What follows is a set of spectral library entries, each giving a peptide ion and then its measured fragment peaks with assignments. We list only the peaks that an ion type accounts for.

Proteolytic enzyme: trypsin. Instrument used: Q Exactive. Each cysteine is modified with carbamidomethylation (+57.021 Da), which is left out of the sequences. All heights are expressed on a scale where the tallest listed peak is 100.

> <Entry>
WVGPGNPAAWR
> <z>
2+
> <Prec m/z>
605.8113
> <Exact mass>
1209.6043
1) 159.092: 71 imm. W
2) 175.119: 14 y1+
3) 258.159: 62 a2+
4) 326.148: 22 int. GPGN
5) 600.322: 61 y5+
6) 771.391: 18 y7+
7) 868.436: 20 y8+
8) 925.465: 100 y9+
Chance of being right: 99%